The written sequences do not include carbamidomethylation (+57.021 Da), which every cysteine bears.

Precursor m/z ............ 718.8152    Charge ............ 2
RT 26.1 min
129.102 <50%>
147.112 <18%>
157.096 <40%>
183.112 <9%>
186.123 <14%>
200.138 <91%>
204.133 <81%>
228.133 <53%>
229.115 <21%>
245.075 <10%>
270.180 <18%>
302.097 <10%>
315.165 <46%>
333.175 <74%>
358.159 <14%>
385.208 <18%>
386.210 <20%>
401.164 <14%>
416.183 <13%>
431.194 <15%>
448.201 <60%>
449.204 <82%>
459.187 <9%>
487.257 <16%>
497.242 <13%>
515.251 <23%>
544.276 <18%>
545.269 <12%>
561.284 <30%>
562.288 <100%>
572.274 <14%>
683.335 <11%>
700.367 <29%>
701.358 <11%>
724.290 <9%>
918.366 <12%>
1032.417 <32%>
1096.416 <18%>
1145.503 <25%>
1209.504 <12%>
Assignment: NIINEEDADTM[+15.9949]R
Confidence: 90%
Close rivals: none close
PTMs: oxidation on M11
Chemical formula: C56H93N17O25S
Theoretical neutral mass: 1435.6249 Da
Precursor mass error: -6.3 ppm
Explained intensity: 22%
Cleavages seen: 3 of 11
Source protein: Remodeling and spacing factor 1 (RSF1, Q96T23)
Protein's organism: Homo sapiens
Neutral mass: 1435.616 Da
Residues the ladder does not order: N1-I2, N4-E6, D7-R12
Interpreted peaks: 200.138 (a2), 228.133 (b2), 545.269 (y5-CH4SO), 724.290 (y6), 1032.417 (y9-CH4SO), 1096.416 (y9), 1145.503 (y10-CH4SO), 1209.504 (y10)

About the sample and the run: Sampled organism(s): Homo sapiens. Conditions of this sample: strain: A549; material: cell lysate immunoprecipitate; genotype: FGFR3 overexpression; extract: anti-FLAG immunoprecipitation. The proteins were cleaved with trypsin. Fragmentation was carried out by HCD, with Orbitrap Exploris 480 as the instrument.